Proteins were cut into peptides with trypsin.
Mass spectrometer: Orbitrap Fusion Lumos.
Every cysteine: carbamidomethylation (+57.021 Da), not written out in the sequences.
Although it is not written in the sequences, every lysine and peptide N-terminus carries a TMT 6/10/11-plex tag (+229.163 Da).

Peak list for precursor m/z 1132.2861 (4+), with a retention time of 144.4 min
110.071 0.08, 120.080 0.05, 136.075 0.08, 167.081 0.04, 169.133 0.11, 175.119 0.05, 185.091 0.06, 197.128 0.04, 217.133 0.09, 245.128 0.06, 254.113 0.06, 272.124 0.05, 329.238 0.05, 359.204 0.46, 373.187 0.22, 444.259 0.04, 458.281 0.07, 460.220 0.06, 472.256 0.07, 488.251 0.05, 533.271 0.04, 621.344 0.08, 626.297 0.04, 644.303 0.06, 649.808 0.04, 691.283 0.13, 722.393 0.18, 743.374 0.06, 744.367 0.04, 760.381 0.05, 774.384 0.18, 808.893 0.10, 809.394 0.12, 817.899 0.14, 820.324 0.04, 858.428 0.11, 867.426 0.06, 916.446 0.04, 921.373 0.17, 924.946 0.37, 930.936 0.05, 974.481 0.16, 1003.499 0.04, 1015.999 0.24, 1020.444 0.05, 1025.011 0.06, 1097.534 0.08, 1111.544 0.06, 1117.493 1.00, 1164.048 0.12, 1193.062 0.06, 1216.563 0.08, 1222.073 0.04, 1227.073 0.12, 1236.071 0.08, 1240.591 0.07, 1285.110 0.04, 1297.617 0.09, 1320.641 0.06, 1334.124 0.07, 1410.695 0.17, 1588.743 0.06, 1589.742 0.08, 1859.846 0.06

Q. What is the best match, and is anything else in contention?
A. VEYTPYEEGLHSVDVTYDGSPVPSSPFQVPVTEGCDPSR 99%

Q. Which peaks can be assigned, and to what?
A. immonium H 110.07; immonium F 120.08; immonium Y 136.08; int. SP-H2O 167.08; int. PV-CO 169.13; y1+ 175.12; int. SP 185.09; int. PV 197.13; int. PF-CO 217.13; int. PF 245.13; int. PSS-H2O 254.11; int. PSS 272.12; b1+ 329.24; y3+ 359.20; int. PFQ 373.19; b2+ 458.28; int. SPFQ 460.22; int. PFQV 472.26; b3+ 621.34; int. PSSPFQ 644.30; y6+ 691.28; b4+ 722.39; b11++ 774.38; b12-H2O++ 808.89; b12-H2O++ 13C 809.39; b12++ 817.90; y7+ 820.32; b13-H2O++ 858.43; b13++ 867.43; y8+ 921.37; b14++ 924.95; b15++ 974.48; b16-H2O++ 1016.00; y9+ 1020.44; b16++ 1025.01; b17-H2O++ 1097.53; b7+ 1111.54; y10+ 1117.49; b18++ 1164.05; y11+ 1216.56; b20-H2O++ 1227.07; b20++ 1236.07; b8+ 1240.59; b9+ 1297.62; b22++ 1334.12; b10+ 1410.70; y14+ 1588.74; y14+ 13C 1589.74; y17+ 1859.85

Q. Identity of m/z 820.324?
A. At m/z 820.324: y7+, corresponding to the last 7 residues (EGCDPSR), charge 1+.

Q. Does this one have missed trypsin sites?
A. Missed cleavages: none.